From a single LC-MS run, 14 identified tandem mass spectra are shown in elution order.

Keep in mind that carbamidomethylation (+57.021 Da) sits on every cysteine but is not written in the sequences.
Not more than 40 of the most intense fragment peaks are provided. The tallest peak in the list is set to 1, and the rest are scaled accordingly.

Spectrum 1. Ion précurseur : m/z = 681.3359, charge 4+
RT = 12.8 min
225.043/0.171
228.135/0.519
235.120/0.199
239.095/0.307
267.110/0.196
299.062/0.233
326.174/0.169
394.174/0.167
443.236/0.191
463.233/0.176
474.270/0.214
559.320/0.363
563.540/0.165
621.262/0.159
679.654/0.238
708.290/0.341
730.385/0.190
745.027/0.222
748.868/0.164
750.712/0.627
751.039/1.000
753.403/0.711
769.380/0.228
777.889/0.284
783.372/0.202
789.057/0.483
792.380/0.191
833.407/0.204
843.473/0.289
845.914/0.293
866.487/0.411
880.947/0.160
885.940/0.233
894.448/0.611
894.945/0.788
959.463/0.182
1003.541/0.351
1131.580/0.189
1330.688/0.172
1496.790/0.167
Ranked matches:
* GVAMNPVEHPHGGGNHQHIGHPSTVR | 90%
Chemical formula: C115H176N42O34S | Matched intensity: 48% | Measured neutral mass: 2721.314 Da
Marked peaks:
228.14 → b3
326.17 → internal PVE
463.23 → internal PVEH
559.32 → y5
748.87 → y14^2
750.71 → y21^3
753.40 → y7
783.37 → b23^3
845.91 → y16^2
866.49 → y8
885.94 → y17-17^2
894.45 → y17^2
894.95 → y17^2 M+1
1003.54 → y9
1131.58 → y10

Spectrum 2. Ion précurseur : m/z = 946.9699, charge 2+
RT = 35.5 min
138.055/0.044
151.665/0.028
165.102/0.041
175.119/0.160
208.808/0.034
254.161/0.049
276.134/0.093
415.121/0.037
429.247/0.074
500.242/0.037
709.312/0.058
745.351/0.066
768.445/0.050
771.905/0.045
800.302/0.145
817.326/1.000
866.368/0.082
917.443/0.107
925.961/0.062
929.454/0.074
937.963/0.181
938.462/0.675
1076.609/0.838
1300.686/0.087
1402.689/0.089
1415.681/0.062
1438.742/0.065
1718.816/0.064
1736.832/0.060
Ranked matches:
* RPSSNCDPYTVTGALVR | 90%
Chemical formula: C79H129N25O27S | Matched intensity: 73% | Measured neutral mass: 1891.925 Da
Marked peaks:
175.12 → y1
254.16 → b2
709.31 → b13-18^2
800.30 → b7-17
817.33 → b7
937.96 → parent-18^2
938.46 → parent-17^2
1076.61 → y10
1718.82 → b16
1736.83 → y16

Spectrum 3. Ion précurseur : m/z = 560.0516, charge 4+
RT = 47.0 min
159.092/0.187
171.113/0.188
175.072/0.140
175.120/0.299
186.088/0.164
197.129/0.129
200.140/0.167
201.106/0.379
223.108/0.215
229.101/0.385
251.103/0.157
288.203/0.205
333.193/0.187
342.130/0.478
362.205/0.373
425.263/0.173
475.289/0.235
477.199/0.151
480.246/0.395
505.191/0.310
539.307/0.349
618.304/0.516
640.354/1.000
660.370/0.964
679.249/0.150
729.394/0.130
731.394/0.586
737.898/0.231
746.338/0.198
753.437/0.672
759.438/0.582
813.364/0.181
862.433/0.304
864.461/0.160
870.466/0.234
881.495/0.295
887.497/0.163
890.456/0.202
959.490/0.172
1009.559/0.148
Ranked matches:
* LGTSYLQHTLNQQLTNHIR | 99%
Chemical formula: C97H157N31O30 | Matched intensity: 37% | Measured neutral mass: 2236.177 Da
Marked peaks:
171.11 → b2
175.12 → y1
288.20 → y2
425.26 → y3
539.31 → y4
640.35 → y5
660.37 → y11-18^2
737.90 → y12^2
753.44 → y6
881.50 → y7
1009.56 → y8

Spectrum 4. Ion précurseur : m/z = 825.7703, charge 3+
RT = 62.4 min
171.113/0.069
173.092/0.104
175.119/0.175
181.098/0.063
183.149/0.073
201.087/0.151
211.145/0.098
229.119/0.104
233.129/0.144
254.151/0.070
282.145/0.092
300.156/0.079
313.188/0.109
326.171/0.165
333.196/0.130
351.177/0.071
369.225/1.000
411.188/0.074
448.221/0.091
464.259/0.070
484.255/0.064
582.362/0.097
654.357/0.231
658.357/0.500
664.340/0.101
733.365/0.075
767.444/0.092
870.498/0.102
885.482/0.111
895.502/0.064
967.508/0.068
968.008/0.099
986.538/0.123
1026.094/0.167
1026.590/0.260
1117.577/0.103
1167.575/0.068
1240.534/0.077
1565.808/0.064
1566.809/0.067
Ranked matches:
* EAVELPLTHGELYQQIGIDPPR | 90%
Chemical formula: C111H175N29O35 | Matched intensity: 51% | Measured neutral mass: 2474.289 Da
Marked peaks:
171.11 → internal AV
173.09 → a2
175.12 → y1
183.15 → internal LP-28
201.09 → b2
211.15 → internal LP
229.12 → internal VE
282.15 → b3-18
300.16 → b3
326.17 → internal IDP
369.23 → y3
411.19 → b4-18
484.26 → y4
654.36 → y6
767.44 → y7
895.50 → y8
967.51 → y17^2
968.01 → y17^2 M+1

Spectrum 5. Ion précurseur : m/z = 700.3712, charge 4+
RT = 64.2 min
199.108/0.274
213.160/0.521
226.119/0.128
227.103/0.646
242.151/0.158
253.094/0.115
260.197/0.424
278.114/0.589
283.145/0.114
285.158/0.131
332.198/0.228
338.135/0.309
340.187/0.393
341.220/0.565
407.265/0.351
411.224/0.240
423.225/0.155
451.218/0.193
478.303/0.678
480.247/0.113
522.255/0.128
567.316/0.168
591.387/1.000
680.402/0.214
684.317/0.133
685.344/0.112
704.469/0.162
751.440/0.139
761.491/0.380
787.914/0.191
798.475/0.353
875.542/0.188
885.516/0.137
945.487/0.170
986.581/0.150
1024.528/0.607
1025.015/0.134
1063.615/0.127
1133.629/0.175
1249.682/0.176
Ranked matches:
* VIQPELASADTVTSHDASTNGLIAFIK | 99%
Chemical formula: C123H200N32O42 | Matched intensity: 75% | Measured neutral mass: 2797.456 Da
Marked peaks:
199.11 → internal PE-28
213.16 → b2
226.12 → internal QP
227.10 → internal PE
242.15 → internal IQ
253.09 → internal HD
260.20 → y2
285.16 → internal NGL
332.20 → internal IAF
340.19 → internal PEL
341.22 → b3
407.27 → y3
411.22 → internal PELA
478.30 → y4
567.32 → b5
591.39 → y5
680.40 → b6
704.47 → y6
751.44 → b7
761.49 → y7
787.91 → y15^2
875.54 → y8
945.49 → y18^2
1024.53 → b10
1063.62 → y10
1249.68 → y12

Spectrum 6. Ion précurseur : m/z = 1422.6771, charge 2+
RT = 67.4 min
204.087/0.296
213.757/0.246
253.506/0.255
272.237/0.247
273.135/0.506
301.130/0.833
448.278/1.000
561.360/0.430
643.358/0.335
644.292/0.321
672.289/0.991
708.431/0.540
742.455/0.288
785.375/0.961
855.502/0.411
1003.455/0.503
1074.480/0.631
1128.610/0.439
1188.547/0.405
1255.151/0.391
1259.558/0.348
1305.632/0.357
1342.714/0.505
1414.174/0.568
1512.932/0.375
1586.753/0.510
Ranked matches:
* HYGAGWLSMANAGADTNGSQFFITTVK | 90%
Chemical formula: C127H186N34O39S | Matched intensity: 71% | Measured neutral mass: 2843.340 Da
Marked peaks:
273.14 → a2
301.13 → b2
448.28 → y4
561.36 → y5
644.29 → a6
672.29 → b6
708.43 → y6
785.38 → b7
855.50 → y7
1003.46 → b9
1074.48 → b10
1188.55 → b11
1259.56 → b12
1342.71 → y12
1414.17 → parent-17^2

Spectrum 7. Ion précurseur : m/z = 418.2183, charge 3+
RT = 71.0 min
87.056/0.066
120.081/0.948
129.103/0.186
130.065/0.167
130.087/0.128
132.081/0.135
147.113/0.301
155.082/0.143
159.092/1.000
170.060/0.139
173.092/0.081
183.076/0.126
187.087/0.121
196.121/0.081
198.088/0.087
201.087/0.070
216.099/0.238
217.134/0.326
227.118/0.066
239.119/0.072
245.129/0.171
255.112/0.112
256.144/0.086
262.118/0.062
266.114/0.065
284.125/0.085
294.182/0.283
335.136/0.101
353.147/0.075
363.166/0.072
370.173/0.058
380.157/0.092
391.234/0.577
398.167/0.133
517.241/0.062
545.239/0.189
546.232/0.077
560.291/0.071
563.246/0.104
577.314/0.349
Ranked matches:
* EATNFLWPFK | 99%
Chemical formula: C62H85N13O15 | Matched intensity: 79% | Measured neutral mass: 1251.633 Da
Marked peaks:
87.06 → immonium N
120.08 → immonium F
129.10 → y1-18
130.09 → y1-17
147.11 → y1
159.09 → immonium W
173.09 → a2
183.08 → b2-18
196.12 → y3^2
198.09 → internal TN-18
201.09 → b2
216.10 → internal TN
217.13 → internal PF-28
245.13 → internal PF
262.12 → internal NF
284.13 → b3-18
294.18 → y2
363.17 → internal TNF
391.23 → y3
398.17 → b4-18
545.24 → b5-18
560.29 → y4-17
563.25 → b5
577.31 → y4

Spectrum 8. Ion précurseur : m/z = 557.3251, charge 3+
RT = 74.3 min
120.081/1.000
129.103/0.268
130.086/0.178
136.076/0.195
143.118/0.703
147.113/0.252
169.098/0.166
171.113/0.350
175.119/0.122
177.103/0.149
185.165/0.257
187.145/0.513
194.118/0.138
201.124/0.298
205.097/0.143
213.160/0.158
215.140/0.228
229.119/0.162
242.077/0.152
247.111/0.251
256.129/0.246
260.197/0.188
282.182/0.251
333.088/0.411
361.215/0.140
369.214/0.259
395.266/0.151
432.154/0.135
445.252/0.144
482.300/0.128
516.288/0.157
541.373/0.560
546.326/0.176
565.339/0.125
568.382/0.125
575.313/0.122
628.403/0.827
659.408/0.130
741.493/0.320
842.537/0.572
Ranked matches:
* GLVGCDLLTISPALLK | 99%
Chemical formula: C75H132N18O22S | Matched intensity: 69% | Measured neutral mass: 1668.953 Da
Marked peaks:
129.10 → y1-18
130.09 → y1-17
143.12 → a2
147.11 → y1
169.10 → internal PA
171.11 → b2
185.17 → internal LV-28
187.15 → y3^2
201.12 → internal IS
213.16 → internal LV
215.14 → internal LT
229.12 → internal DL
256.13 → internal SPA
260.20 → y2
282.18 → internal PAL
333.09 → internal GCD
369.21 → internal ISPA
395.27 → internal PALL
432.15 → internal VGCD
541.37 → y5
628.40 → y6
741.49 → y7
842.54 → y8

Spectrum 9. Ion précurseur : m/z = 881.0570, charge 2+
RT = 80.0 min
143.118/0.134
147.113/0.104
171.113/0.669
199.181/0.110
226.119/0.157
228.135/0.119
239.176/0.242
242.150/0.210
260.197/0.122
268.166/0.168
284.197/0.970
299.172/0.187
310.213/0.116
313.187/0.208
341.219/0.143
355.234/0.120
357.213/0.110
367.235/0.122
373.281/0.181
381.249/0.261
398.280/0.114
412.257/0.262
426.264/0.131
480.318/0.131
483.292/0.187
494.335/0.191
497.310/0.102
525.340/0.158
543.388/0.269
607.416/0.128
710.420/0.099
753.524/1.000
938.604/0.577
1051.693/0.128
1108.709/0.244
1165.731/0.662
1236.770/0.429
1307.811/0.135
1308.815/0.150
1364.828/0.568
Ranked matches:
* VALLGAAGGIGQPLGLLLK | 99%
Chemical formula: C82H145N21O21 | Matched intensity: 83% | Measured neutral mass: 1760.099 Da
Marked peaks:
143.12 → a2
147.11 → y1
171.11 → b2
226.12 → internal QP
228.14 → internal GGI
242.15 → internal LGA
260.20 → y2
268.17 → internal PLG
284.20 → b3
299.17 → internal IGQ
313.19 → internal LGAA
355.23 → internal ALLG
373.28 → y3
381.25 → internal PLGL
494.34 → internal PLGLL
525.34 → b6
543.39 → y5
607.42 → internal PLGLLL
710.42 → b9
753.52 → y7
938.60 → y9
1051.69 → y10
1108.71 → y11
1165.73 → y12
1236.77 → y13
1307.81 → y14
1308.82 → y14 M+1
1364.83 → y15

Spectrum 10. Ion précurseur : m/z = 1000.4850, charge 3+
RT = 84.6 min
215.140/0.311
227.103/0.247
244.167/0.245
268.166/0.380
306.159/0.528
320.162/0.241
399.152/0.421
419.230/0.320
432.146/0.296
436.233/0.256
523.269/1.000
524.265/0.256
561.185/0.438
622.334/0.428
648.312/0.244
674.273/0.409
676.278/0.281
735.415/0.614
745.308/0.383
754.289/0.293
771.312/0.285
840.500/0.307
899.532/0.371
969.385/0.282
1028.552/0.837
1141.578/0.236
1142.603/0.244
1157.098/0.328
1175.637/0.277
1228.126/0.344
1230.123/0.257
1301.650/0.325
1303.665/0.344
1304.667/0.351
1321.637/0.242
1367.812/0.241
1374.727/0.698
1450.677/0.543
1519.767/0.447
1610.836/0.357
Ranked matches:
* GPEDFGDGGAFPEIHVAQFPLGLGLGDMR | 90%
Chemical formula: C135H199N35O41S | Matched intensity: 31% | Measured neutral mass: 2998.433 Da
Marked peaks:
268.17 → internal PLG
306.16 → y2
399.15 → b4
648.31 → y6
1028.55 → y10
1141.58 → y22^2
1175.64 → y11
1303.67 → y12
1304.67 → y12 M+1
1374.73 → y13
1610.84 → y15
Probable second peptide in the scan: ITAFVPNDGCLNFVEENDEVLVSGFGR [z=3] - b2 215.14, y4 436.23, y7 735.42, y12 1321.64, y13 1450.68

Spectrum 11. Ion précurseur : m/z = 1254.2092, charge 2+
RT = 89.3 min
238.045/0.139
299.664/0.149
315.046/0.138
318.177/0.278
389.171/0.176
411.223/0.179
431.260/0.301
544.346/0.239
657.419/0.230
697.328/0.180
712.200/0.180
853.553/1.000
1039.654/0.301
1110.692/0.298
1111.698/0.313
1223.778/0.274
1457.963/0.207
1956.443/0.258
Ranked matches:
* VELESLLQDEQIASVPVLILGNK | 90%
Chemical formula: C112H191N27O37 | Matched intensity: 62% | Measured neutral mass: 2506.404 Da
Marked peaks:
318.18 → y3
431.26 → y4
544.35 → y5
853.55 → y8
1039.65 → y10
1110.69 → y11
1111.70 → y11 M+1
1223.78 → y12

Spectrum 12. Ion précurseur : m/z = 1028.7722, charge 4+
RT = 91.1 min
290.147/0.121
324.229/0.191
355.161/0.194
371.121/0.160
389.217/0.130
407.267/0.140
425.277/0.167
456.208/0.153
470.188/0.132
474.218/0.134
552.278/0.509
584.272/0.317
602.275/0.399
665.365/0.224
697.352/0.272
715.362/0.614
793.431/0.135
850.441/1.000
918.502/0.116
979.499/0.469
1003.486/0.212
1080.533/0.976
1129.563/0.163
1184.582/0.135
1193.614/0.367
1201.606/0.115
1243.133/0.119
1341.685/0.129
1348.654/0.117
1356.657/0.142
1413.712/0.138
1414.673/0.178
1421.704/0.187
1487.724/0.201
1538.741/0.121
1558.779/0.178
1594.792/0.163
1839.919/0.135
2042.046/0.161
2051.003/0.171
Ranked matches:
* DGSITQIPILTMPNDDITHPIPDLTGYITEGQIYVDR | 90%
Chemical formula: C182H287N45O61S | Matched intensity: 76% | Measured neutral mass: 4111.060 Da
Marked peaks:
290.15 → y2
324.23 → internal IPI
355.16 → b4-18
389.22 → y3
425.28 → internal PILT
456.21 → b5-18
474.22 → b5
552.28 → y4
584.27 → b6-18
602.28 → b6
665.37 → y5
697.35 → b7-18
715.36 → b7
793.43 → y6
850.44 → y7
979.50 → y8
1080.53 → y9
1193.61 → y10
1243.13 → b23^2
1341.69 → b25-17^2
1356.66 → y11
1413.71 → y12
1421.70 → y25^2
1558.78 → b29-17^2
1839.92 → y16

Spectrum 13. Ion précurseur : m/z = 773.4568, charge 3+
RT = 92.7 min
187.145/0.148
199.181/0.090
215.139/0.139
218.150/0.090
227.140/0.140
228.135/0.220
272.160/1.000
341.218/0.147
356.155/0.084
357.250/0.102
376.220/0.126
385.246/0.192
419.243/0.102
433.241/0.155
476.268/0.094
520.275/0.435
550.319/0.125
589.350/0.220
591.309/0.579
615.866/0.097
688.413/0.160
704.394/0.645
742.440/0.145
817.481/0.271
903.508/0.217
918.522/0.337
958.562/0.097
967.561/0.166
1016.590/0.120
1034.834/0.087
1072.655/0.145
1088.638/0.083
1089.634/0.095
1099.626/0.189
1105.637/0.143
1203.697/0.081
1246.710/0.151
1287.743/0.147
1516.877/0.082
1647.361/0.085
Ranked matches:
* TGLIPLAHGLVSAGLTLIASGGTAK | 99%
Chemical formula: C104H180N28O31 | Matched intensity: 73% | Measured neutral mass: 2317.349 Da
Marked peaks:
187.15 → internal LT-28
215.14 → internal LT
218.15 → y2
272.16 → b3
357.25 → a4
376.22 → y4
385.25 → b4
419.24 → internal PLAH
433.24 → y5
520.28 → y6
589.35 → internal PLAHGL
591.31 → y7
615.87 → b13^2
704.39 → y8
742.44 → b16-18^2
817.48 → y9
918.52 → y10
958.56 → y21-18^2
967.56 → y21^2
1072.66 → b11
1088.64 → y12
1089.63 → y12 M+1
1246.71 → y14
1287.74 → b14

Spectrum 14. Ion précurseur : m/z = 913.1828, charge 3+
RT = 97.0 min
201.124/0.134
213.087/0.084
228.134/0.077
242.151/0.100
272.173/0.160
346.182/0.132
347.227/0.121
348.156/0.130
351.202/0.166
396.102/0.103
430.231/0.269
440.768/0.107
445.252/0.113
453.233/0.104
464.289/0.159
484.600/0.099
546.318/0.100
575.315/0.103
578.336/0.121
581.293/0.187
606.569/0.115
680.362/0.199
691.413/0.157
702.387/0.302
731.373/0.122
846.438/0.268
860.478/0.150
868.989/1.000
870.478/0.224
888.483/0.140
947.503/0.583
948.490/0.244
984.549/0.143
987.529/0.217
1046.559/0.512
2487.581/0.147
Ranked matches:
* FAELSVLAGIPPGVINIVTGSGSLVGNR | 90%
Chemical formula: C123H205N33O37 | Matched intensity: 59% | Measured neutral mass: 2736.527 Da
Marked peaks:
201.12 → internal LS
228.13 → internal IN
242.15 → internal LAG
346.18 → y3
348.16 → b3
351.20 → internal PPGV
445.25 → y4
464.29 → internal PPGVI
702.39 → y7
846.44 → y9
860.48 → y18-17^2
868.99 → y18^2
870.48 → b9-18
888.48 → b9
947.50 → y10
1046.56 → y11

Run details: The peptides result from digestion with trypsin. These are HCD spectra.